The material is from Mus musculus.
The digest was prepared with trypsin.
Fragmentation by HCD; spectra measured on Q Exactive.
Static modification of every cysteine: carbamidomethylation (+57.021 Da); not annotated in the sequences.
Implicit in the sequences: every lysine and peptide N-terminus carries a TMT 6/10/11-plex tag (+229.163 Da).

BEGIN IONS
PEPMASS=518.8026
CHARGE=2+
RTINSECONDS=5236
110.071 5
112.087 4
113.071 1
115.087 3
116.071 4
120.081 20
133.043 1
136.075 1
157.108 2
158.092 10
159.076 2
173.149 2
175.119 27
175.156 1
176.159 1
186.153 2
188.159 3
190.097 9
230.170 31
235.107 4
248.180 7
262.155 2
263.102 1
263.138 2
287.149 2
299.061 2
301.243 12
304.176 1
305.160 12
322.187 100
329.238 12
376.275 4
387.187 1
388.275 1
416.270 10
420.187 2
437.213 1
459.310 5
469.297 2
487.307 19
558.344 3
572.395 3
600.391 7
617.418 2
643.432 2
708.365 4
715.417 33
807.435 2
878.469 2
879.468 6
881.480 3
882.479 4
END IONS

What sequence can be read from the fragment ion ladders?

A precursor at m/z 518.8026 with charge 2+ means a neutral mass of 1035.591 Da.

Beginning at water plus a proton (19.018), read the y ions from the C-terminus:
y1 175.119: +156.101 = R
y2 322.187: +147.068 = F
y3 437.213: +115.026 = D
y ion 708.365: +271.152 = unidentified residues
Difference between MH+ and the last y ion: 328.23 = V with the terminal +229.16

The b series goes from the N-terminus, and its starting value is a proton (1.007):
b1 329.238: +328.231 = V with the terminal +229.16
b2 416.270: +87.032 = S
b3 487.307: +71.037 = A
b4 600.391: +113.084 = L/I
b5 715.417: +115.026 = D
Gap from the last b ion to MH+ - H2O: 303.17 = a gap consistent with F + R

The matched peptide reads VSAIDFR and has a calculated mass of 1035.592 Da. The ladders do not distinguish L from I.

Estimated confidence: confident, 99%
Peak identities:
- 112.087: imm(R-NH3)
- 120.081: imm(F)
- 157.108: y1-H2O+
- 158.092: y1-NH3+
- 159.076: internal SA
- 175.119: y1+
- 230.170: whole tag
- 235.107: internal DF-CO
- 263.102: internal DF
- 301.243: a1+
- 304.176: y2-H2O+
- 305.160: y2-NH3+
- 322.187: y2+
- 329.238: b1+
- 387.187: internal SAID
- 388.275: a2+
- 416.270: b2+
- 420.187: y3-NH3+
- 437.213: y3+
- 459.310: a3+
- 469.297: b3-H2O+
- 487.307: b3+
- 572.395: a4+
- 600.391: b4+
- 708.365: y6+
- 715.417: b5+